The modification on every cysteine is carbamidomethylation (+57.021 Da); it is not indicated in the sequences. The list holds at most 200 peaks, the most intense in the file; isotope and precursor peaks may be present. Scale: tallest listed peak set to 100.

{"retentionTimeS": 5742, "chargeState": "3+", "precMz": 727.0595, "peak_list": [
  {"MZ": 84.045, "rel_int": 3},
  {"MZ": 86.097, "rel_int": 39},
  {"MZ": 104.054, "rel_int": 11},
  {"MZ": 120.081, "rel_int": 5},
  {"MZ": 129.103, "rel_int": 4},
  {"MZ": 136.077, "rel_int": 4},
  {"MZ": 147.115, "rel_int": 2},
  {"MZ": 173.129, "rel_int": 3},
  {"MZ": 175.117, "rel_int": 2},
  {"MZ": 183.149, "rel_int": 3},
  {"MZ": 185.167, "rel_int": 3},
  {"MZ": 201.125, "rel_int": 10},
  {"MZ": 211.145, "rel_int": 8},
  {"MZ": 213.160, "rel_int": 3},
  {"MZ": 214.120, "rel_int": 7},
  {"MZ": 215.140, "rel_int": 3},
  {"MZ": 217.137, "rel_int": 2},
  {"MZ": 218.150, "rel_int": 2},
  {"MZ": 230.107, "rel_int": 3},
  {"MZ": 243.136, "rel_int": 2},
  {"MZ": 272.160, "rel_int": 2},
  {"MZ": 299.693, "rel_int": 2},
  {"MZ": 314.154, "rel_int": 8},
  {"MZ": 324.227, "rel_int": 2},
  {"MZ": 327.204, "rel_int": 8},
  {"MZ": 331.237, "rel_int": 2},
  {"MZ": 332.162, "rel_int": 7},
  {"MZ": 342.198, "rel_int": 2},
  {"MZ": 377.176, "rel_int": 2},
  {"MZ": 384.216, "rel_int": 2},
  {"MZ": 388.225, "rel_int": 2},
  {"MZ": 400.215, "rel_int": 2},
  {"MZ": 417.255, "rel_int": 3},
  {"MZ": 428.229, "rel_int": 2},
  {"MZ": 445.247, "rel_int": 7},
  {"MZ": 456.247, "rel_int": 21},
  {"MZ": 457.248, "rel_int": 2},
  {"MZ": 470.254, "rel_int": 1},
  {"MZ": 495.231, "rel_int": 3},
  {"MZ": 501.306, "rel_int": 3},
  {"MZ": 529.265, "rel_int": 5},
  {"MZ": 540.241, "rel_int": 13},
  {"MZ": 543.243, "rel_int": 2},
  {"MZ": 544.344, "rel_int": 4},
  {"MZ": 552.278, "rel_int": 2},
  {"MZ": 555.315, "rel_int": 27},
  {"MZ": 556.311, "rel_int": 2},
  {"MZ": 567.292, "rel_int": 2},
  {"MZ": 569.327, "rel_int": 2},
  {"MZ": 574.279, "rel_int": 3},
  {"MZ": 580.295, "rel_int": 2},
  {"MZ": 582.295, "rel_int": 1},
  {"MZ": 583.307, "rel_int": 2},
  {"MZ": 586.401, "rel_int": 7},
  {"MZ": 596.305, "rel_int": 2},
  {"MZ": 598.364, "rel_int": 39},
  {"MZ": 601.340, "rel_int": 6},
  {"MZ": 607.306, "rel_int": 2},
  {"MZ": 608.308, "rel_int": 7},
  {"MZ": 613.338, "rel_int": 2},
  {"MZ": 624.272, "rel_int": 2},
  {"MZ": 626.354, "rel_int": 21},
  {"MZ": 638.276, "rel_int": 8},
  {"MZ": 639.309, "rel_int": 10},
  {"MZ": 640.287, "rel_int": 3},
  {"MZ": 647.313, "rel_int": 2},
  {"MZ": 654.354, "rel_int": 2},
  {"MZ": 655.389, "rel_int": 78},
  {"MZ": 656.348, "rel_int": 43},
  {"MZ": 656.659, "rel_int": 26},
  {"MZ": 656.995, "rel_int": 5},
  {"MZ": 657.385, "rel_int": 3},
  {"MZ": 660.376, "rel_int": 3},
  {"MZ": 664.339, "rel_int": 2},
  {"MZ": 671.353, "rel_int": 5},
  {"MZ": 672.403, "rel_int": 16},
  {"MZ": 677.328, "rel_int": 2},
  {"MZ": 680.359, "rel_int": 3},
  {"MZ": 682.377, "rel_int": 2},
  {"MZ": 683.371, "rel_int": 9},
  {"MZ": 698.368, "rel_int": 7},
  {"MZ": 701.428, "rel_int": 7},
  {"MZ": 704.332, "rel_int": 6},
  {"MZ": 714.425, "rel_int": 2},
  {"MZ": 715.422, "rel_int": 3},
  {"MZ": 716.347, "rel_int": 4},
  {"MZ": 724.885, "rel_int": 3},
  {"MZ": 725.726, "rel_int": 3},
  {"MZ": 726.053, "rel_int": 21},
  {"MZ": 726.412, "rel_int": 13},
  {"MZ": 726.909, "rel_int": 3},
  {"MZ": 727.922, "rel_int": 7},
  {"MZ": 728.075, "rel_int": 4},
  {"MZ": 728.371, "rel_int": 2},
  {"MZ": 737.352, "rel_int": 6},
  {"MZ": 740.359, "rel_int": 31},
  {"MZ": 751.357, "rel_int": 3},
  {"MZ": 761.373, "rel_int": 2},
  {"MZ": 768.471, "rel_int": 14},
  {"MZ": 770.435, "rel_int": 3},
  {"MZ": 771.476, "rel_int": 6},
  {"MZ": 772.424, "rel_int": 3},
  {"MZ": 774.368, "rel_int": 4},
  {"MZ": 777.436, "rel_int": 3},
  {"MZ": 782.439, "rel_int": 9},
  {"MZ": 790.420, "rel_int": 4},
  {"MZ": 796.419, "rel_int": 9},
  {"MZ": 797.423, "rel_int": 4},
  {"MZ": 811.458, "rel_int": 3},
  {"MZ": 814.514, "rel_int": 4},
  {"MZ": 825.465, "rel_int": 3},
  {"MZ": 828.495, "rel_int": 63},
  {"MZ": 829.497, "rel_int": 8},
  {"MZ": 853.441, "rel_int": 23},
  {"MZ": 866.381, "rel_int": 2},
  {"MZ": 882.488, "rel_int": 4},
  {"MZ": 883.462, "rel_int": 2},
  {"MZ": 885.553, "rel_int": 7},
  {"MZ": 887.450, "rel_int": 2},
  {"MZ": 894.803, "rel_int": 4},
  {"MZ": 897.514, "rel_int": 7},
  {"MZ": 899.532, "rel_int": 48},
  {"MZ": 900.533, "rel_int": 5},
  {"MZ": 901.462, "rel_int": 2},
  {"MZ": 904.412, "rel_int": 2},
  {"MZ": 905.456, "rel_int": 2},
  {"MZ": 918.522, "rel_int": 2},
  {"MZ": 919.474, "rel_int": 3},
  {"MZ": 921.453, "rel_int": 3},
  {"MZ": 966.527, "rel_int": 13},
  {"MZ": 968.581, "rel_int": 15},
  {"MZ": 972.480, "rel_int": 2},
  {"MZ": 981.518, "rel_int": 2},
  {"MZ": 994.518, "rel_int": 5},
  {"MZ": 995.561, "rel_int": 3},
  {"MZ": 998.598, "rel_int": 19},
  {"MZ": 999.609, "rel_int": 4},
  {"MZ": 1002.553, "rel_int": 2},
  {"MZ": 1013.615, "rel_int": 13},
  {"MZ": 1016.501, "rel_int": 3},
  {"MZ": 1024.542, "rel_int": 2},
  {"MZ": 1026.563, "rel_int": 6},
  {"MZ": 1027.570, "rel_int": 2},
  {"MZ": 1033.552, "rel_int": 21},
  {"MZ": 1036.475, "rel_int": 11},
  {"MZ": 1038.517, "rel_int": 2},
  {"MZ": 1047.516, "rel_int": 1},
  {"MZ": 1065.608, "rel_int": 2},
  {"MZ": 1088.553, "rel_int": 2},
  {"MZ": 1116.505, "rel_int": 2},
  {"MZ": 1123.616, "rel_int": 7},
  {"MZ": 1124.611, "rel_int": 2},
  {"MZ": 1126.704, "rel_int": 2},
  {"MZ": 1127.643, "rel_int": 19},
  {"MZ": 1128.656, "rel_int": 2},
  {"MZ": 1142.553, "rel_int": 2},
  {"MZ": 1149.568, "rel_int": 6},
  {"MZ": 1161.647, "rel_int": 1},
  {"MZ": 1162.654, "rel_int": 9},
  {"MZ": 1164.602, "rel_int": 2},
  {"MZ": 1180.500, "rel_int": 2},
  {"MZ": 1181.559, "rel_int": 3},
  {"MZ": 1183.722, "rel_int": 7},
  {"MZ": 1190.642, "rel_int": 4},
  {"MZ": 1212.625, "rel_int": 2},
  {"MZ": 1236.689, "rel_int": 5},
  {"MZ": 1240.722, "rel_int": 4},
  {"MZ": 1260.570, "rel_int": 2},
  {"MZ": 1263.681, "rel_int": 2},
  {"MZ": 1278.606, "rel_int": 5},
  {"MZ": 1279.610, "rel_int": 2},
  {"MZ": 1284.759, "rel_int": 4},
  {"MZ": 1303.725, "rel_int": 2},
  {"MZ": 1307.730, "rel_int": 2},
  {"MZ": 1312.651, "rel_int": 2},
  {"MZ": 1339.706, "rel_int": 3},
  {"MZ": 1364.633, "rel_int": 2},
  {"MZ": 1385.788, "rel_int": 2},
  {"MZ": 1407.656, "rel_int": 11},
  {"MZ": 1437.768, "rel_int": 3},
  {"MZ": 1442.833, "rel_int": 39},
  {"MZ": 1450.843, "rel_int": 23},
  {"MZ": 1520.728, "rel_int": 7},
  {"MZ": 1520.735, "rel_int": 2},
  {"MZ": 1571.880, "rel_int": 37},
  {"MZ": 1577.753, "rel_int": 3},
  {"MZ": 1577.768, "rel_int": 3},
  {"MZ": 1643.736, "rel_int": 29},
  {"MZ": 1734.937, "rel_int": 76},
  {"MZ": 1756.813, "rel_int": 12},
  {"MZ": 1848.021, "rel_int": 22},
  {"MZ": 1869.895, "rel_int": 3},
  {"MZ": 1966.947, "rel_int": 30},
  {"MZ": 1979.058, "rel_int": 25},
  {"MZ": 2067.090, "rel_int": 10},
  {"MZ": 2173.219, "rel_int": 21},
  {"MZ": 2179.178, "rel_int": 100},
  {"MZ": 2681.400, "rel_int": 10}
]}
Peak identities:
ion	m/z
y1 +K	147.12
y5	586.40
y6 +D	701.43
y7 +L	814.51
y8 +A	885.55
y9 +Q	1013.62
y10 +I	1126.70
y11 +G	1183.72
y12 +T	1284.76
y14 +GT	1442.83
y15 +E	1571.88
y16 +Y	1734.94
y17 +L	1848.02
y18 +M	1979.06
y19++ +S	1033.55
b2 +IS	201.13
b3 +M	332.16
b4 +L	445.25
b5 +Y	608.31
b6 +E	737.35
y1-H2O	129.10
y15-H2O++	777.44
y18-NH3++	981.52
y19-H2O++	1024.54
b3-H2O	314.15
a2	173.13
a4	417.26
p	2179.18
internal TGI	272.16
immonium E-H2O	84.05
immonium L/I	86.10
immonium M	104.05
immonium Y	136.08
Ranking:
  ISMLYEGTTGIQALDLLGRK 99%
Mods: none; Elemental formula: C96H163N25O30S; Calculated monoisotopic mass: 2178.1718 Da; Cleavages seen: 15 of 19; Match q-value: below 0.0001; Residues whose order the peaks leave open: G7-T8, L16-R19

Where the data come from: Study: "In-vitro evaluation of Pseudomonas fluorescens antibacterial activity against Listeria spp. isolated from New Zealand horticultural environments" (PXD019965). Sample species: Pseudomonas fluorescens. Proteolysis: trypsin. The data come from TripleTOF 6600.